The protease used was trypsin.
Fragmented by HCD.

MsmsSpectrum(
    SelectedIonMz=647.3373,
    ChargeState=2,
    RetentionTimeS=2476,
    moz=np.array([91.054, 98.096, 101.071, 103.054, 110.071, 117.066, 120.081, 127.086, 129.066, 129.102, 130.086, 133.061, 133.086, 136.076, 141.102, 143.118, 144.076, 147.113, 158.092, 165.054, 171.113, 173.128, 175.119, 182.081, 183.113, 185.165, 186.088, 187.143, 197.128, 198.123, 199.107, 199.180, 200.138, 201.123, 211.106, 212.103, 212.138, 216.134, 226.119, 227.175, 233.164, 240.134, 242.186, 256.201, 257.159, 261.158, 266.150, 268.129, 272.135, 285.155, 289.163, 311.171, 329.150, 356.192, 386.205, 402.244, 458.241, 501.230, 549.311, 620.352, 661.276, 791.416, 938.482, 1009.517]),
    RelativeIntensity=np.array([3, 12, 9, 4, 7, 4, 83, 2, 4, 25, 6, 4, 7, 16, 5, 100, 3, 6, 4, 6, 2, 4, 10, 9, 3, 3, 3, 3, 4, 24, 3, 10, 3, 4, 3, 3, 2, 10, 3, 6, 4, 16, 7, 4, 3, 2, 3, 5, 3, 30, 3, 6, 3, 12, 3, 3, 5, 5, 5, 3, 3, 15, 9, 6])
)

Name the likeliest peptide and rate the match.
(+57.02)-LNAFGNAFLNR - fairly confident, 85%

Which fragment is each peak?
imm F 120.081, a(1) 143.118, y(1)-NH3 158.092, b(1) 171.113, y(1) 175.119, int NA 186.088, int FL-CO 233.164, a(2) 257.159, int FL 261.158, b(2)-NH3 268.129, y(2)-NH3 272.135, b(2) 285.155, y(2) 289.163, b(3) 356.192, y(3) 402.244, y(4) 549.311, y(5) 620.352, y(7) 791.416, y(8) 938.482, y(9) 1009.517

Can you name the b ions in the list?
b1, b2 and b3.

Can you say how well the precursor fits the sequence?
Compared with the calculated m/z (647.3386), the error amounts to -1.9 ppm.